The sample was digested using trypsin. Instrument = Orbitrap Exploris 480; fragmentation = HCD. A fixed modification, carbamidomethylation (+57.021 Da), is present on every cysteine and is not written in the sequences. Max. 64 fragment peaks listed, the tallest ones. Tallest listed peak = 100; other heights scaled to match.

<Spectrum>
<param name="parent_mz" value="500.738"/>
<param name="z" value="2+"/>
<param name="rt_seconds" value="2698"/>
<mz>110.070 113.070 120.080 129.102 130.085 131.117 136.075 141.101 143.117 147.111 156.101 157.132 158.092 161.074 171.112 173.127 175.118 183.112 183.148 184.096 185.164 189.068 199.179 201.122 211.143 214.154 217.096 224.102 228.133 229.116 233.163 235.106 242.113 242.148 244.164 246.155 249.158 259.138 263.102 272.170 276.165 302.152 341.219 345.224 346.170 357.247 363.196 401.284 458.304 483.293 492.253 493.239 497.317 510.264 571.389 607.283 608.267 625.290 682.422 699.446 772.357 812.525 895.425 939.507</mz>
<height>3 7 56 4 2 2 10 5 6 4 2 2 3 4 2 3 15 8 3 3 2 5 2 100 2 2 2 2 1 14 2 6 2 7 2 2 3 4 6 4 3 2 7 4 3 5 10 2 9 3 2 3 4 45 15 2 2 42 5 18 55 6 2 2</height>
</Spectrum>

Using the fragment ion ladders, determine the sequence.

For the precursor at m/z 500.738 in charge state 2+, the neutral mass is 999.461 Da.

y fragments, read from the C-terminus, starting with one water and one proton (19.018):
y1 175.118: +156.100 = R
y2 276.165: +101.047 = T
y3 363.196: +87.031 = S
y4 510.264: +147.068 = F
y5 625.290: +115.026 = D
y6 772.357: +147.067 = F
MH+ minus the last y ion: 228.11 = a mass that would fit D + L/I, or E + V, or M + P

That gives <gap 228.11>FDFSTR; these steps do not settle the rest.

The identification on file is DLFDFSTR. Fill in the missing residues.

- DL: calculated 228.111, observed 228.11
Its calculated mass is 999.466 Da, and the precursor gives 999.461.

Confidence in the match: 99%
Ions assigned: {"immonium F": 120.080, "y1-NH3+": 158.092, "y1+": 175.118, "a2+": 201.122, "internal FS-H2O": 217.096, "b2+": 229.116, "internal FS": 235.106, "y2-NH3+": 259.138, "internal FD": 263.102, "y2+": 276.165, "y3-NH3+": 346.170, "y3+": 363.196, "y4-H2O+": 492.253, "y4-NH3+": 493.239, "y4+": 510.264, "y5-H2O+": 607.283, "y5-NH3+": 608.267, "y5+": 625.290, "y6+": 772.357}